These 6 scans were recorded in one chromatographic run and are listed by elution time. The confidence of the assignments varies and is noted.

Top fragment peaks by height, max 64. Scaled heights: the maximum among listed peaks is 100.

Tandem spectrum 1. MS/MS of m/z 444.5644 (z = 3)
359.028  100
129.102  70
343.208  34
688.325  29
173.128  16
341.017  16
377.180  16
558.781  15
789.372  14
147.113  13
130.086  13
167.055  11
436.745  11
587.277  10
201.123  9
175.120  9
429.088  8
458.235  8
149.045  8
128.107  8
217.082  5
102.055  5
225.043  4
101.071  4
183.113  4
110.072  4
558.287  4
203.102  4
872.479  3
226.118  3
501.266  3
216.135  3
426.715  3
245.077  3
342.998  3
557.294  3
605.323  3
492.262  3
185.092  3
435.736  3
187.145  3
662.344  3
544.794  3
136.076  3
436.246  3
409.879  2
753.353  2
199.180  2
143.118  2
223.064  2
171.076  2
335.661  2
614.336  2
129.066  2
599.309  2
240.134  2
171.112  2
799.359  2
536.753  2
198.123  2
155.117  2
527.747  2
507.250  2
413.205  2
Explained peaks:
102.055	imm(E)
129.102	y1-H2O
130.086	y1-NH3
147.113	y1
198.123	b2-H2O
216.135	b2
436.745	y7++
492.262	y8-H2O++
501.266	y8++
527.747	b9-H2O++
536.753	b9++
558.781	y9++
872.479	y7
Best hit: SKDEPQ[+0.9840]RETLK (prob. 0.70)

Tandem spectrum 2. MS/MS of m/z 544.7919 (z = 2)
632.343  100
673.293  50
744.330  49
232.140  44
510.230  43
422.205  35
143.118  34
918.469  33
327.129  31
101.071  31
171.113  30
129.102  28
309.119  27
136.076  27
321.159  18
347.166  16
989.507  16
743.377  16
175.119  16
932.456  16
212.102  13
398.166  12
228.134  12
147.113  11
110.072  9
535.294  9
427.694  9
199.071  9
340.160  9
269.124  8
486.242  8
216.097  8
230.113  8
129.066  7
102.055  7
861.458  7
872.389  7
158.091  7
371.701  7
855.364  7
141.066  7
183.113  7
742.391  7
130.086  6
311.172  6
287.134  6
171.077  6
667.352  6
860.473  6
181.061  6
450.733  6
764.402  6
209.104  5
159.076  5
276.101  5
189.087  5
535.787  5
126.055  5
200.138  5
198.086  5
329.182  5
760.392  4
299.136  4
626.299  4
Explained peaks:
101.071	imm(Q)
129.102	y1-H2O
130.086	y1-NH3
143.118	a2
147.113	y1
171.113	b2
200.138	a3
212.102	internal AGT-H2O
228.134	b3
230.113	internal AGT
269.124	internal GTQ-H2O
287.134	internal GTQ
311.172	b4-H2O
321.159	y2
329.182	b4
371.701	y6-H2O++
422.205	y3
450.733	y8-H2O++
535.294	y4
535.787	p-H2O++
632.343	y5
742.391	y6-H2O
743.377	y6-NH3
918.469	y8
989.507	y9
Best hit: VAGTQPITC[+71.0371]K (prob. 0.90)
Mods: propionamide on C9
Calculated monoisotopic mass: 1087.5696 Da
Precursor error: -0.3 ppm
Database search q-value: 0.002

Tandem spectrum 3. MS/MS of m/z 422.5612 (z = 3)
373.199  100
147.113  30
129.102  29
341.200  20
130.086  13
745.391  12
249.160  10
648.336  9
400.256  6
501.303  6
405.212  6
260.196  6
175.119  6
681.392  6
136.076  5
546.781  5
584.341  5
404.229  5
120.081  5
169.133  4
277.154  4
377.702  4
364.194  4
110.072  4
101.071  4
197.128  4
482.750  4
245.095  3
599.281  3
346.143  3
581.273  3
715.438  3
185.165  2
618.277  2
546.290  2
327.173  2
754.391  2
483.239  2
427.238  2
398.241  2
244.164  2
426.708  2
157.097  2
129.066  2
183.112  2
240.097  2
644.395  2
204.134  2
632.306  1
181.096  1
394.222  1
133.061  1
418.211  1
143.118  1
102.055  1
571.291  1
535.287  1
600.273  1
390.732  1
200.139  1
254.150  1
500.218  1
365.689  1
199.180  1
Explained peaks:
101.071	imm(Q)
110.072	imm(H)
129.102	a2
157.097	b2
175.119	y1
327.173	y6++
377.702	y7++
427.238	y8++
482.750	y9-NH3++
546.290	b11++
546.781	y10-NH3++
754.391	y7
Best hit: GVQQVTGH[+57.0215]GGLR (prob. 0.30)

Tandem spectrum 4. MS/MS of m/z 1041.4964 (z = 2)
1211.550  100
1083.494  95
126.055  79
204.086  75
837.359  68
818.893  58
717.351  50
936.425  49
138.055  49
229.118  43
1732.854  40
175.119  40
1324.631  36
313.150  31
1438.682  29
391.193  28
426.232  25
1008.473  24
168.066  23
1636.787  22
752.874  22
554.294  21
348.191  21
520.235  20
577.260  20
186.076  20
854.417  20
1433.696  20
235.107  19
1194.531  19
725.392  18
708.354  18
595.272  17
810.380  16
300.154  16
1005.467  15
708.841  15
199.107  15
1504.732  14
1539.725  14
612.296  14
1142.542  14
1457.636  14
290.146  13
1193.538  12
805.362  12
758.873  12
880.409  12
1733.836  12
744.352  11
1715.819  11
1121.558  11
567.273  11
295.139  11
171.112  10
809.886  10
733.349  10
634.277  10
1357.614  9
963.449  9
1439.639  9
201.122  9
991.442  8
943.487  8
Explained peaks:
175.119	y1
235.107	b2
348.191	b3
805.362	y8
1005.467	y10
1142.542	y11
1439.639	y14-H2O
1457.636	y14
Best hit: AYLYIDEAHSIGC[+57.0215]TGPTGR at M+1 (prob. 0.70)

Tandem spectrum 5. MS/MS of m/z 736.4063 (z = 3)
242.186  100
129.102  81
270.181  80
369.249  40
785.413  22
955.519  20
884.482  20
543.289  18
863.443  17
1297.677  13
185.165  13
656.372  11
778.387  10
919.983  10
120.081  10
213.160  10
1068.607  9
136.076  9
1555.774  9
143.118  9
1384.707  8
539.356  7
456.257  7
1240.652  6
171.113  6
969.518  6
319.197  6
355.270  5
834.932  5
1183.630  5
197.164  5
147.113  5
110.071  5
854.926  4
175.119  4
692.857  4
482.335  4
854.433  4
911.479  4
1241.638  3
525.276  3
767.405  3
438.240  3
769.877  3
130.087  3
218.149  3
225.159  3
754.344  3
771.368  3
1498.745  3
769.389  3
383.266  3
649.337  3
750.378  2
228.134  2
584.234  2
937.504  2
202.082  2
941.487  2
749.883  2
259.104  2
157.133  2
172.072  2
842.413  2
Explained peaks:
110.071	imm(H)
129.102	a1
130.087	y1-NH3
143.118	internal IG-CO
147.113	y1
171.113	internal IG
172.072	internal GN
185.165	internal IV-CO
202.082	internal NS
213.160	internal IV
218.149	y2
228.134	internal GIG
242.186	a2
259.104	internal GNS
270.181	b2
319.197	y3
369.249	b3
383.266	internal IVIG
456.257	y4
482.335	b4
525.276	y5-H2O
539.356	b5
543.289	y5
649.337	y13++
656.372	y6
692.857	y14++
749.883	y15++
767.405	y7-H2O
769.389	y16-H2O++
769.877	y16-NH3++
778.387	y16++
785.413	y7
834.932	y17++
854.433	y18-H2O++
854.926	y18-NH3++
863.443	y18++
884.482	y8
911.479	y19-NH3++
919.983	y19++
937.504	y9-H2O
955.519	y9
969.518	y20++
1068.607	y10
1183.630	y11
1240.652	y12
1297.677	y13
1384.707	y14
1498.745	y15
1555.774	y16
Best hit: [+57.0215]-VIVIGIGNSGGDLAVEISHTAK (prob. 0.70)

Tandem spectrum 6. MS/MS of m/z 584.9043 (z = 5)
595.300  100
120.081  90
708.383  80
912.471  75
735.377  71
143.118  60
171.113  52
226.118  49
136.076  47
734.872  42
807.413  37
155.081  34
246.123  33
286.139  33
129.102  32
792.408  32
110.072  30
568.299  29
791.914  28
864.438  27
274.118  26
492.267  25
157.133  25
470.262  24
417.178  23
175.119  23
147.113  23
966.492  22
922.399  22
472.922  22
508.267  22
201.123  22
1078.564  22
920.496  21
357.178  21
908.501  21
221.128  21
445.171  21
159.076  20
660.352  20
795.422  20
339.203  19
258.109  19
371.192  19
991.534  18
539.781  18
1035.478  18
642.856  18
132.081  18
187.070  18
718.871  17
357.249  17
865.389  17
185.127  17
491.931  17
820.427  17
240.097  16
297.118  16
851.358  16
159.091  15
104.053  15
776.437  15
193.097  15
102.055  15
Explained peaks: nothing assigned
Best hit: unidentified

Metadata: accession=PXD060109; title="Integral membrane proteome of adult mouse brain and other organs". The biological source of the sample is Mus musculus. Recorded for this sample: genotype: wild type; material: bladder; extract: integral membrane fraction (carbonate-extracted); time: adult. The protease used was trypsin.